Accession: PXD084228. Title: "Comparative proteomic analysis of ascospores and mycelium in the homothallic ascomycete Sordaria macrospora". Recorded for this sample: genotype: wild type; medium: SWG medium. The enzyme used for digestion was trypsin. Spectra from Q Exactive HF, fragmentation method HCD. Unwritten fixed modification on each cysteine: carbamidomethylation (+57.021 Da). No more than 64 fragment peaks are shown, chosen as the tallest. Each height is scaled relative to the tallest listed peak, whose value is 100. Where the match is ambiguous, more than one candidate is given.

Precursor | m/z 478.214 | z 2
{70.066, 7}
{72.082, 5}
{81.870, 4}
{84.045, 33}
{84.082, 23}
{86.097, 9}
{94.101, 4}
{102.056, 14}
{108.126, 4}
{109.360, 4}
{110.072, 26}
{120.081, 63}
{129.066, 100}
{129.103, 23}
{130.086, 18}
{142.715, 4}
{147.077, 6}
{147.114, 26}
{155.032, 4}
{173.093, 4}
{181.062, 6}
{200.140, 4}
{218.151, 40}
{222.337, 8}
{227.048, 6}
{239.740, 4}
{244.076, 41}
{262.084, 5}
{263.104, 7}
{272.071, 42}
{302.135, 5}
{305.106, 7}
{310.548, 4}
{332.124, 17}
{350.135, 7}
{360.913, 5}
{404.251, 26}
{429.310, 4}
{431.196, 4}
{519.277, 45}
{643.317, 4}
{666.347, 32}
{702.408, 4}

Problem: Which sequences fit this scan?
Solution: ECFDSVAK
Confidence: secure

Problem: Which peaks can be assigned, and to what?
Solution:
147.11 → y(1)
218.15 → y(2)
404.25 → y(4)
519.28 → y(5)
666.35 → y(6)
129.10 → y(1)-H2O
130.09 → y(1)-NH3
200.14 → y(2)-H2O
272.07 → b(2)-H2O
102.06 → a(1)
262.08 → a(2)
263.10 → internal FD
302.14 → internal DSV
332.12 → internal FDS-H2O
350.14 → internal FDS
72.08 → immonium V
84.05 → immonium E-H2O
84.08 → immonium K-NH3
120.08 → immonium F

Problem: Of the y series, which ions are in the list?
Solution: y1, y2, y4, y5 and y6.